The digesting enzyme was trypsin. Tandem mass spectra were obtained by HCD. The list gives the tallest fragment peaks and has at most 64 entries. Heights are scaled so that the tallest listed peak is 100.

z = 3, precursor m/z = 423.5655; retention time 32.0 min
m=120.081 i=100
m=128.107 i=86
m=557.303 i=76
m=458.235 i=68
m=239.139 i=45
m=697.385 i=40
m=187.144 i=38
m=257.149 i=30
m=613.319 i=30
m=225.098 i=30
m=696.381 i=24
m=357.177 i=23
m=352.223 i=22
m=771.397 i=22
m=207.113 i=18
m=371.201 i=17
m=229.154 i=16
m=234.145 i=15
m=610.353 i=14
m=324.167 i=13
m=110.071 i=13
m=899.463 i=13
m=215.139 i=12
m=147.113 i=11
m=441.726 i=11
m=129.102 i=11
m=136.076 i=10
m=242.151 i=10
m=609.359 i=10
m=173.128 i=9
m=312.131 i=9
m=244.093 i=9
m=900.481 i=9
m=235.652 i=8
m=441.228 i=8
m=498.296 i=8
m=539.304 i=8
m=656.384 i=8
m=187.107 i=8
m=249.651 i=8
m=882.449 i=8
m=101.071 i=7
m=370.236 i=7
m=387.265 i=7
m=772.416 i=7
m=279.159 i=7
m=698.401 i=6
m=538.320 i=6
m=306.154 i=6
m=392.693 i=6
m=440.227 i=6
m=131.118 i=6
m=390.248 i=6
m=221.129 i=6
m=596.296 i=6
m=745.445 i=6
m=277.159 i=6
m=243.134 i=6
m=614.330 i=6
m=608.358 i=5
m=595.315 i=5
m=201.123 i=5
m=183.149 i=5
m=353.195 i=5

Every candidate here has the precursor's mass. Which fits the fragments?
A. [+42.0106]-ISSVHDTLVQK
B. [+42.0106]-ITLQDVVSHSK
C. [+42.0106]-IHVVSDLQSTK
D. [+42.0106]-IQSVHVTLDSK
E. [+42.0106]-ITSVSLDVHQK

B fits best. Count the b and y ions that match: 3 for A, 12 for B, 2 for C, 3 for D and 3 for E.

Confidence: almost certain, 99%
Assignments: imm. Q (101.071) | imm. H (110.071) | a1 (128.107) | y1-H2O (129.102) | y1 (147.113) | internal VS (187.107) | internal TL-CO (187.144) | internal TL (215.139) | internal SH (225.098) | a2 (229.154) | y2 (234.145) | b2-H2O (239.139) | internal LQ (242.151) | internal QD (244.093) | b2 (257.149) | y5 2+ (279.159) | internal VSH-H2O (306.154) | internal SHS (312.131) | internal VSH (324.167) | b3-H2O (352.223) | y3-H2O (353.195) | internal LQD (357.177) | b3 (370.236) | y3 (371.201) | y4-H2O (440.227) | y8-H2O 2+ (441.228) | y8-NH3 2+ (441.726) | y4 (458.235) | b4 (498.296) | y5 (557.303) | b5-H2O (595.315) | b5-NH3 (596.296) | b5 (613.319) | y7 (771.397) | y8 (899.463)